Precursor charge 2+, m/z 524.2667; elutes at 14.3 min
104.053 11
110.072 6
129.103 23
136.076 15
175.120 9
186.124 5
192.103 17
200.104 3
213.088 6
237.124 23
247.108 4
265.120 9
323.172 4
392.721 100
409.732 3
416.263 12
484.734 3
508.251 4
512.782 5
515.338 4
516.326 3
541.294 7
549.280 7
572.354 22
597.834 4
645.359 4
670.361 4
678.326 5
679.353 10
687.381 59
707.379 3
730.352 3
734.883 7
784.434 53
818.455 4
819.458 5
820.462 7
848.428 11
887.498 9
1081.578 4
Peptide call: AQGIEPYGGR (prob. 90%)
Calculated monoisotopic mass: 1046.5145 Da; Precursor mass error: +4.1 ppm; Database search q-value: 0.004; Protein: Lysine--tRNA ligase (lysS, A0A1M6JXT7); Neutral mass: 1046.519 Da
Annotated peaks: {"imm. Y": 136.076, "y1": 175.120, "b2": 200.104, "y5": 549.280, "y6": 678.326, "y8": 848.428}

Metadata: In terms of species, the sample is from Desulfofundulus sp. TPOSR. The proteins were cleaved with trypsin. Instrument used: Orbitrap Exploris 480. Fragmentation used: HCD.